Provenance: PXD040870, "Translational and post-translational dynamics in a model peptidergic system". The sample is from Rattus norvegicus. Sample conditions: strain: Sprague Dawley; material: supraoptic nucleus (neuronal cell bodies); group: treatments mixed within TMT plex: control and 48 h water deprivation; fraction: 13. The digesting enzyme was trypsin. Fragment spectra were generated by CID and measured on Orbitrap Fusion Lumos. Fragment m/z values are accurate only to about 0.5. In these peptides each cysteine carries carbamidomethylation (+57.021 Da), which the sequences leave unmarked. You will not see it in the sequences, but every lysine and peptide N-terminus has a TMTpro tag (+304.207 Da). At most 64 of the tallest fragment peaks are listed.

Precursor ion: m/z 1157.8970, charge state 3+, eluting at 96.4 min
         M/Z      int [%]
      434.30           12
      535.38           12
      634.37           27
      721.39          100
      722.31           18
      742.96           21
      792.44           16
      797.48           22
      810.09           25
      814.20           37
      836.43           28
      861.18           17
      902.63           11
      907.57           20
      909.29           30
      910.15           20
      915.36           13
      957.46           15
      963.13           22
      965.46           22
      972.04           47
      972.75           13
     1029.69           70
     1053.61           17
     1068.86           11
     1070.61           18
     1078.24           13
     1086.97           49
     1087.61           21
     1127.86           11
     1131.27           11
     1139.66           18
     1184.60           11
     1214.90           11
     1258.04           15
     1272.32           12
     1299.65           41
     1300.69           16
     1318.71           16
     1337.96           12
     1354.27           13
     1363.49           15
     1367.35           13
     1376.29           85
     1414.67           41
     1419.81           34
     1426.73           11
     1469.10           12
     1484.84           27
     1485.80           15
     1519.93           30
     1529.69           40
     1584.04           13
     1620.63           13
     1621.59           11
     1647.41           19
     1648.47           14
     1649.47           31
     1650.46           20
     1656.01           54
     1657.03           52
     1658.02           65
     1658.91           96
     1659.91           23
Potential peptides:
#1 ETVYCLNDDDETEVSKEDTIQGFR (confidence 0.99)
Elemental formula: C135[13C]14H233N33[15N]4O55S
Monoisotopic mass: 3470.6645 Da
Error: +1.4 ppm
Explained intensity: 59%
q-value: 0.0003
Precursor neutral mass: 3470.669 Da
Stretches of unproven order: T12-E13, S15-K16, I20-F23
Fragment ions: y6 at 721.39 | b18++ at 1376.29 | y15++ at 1029.69 | y16++ at 1086.97 | y14++ at 972.04 | b8 at 1299.65 | b9 at 1414.67 | b10 at 1529.69 | y21++ at 1419.81 | b23++ at 1649.47 | y23++ at 1519.93 | y7 at 836.43 | b3 at 634.37 | y10 at 1484.84 | y8 at 965.46 | y14-H2O++ at 963.13 | b4 at 797.48 | y10++ at 742.96 | y13++ at 907.57 | b6 at 1070.61 | y6 isotope at 722.31 | y11++ at 792.44 | b8 isotope at 1300.69 | b17++ at 1318.71 | y19++ at 1258.04 | y10 isotope at 1485.80 | b5 at 957.46 | y11 at 1584.04 | y16-H2O++ at 1078.24 | b18-H2O++ at 1367.35 | b2 at 535.38 | b1 at 434.30 | y22++ at 1469.10 | b19++ at 1426.73 | b7 at 1184.60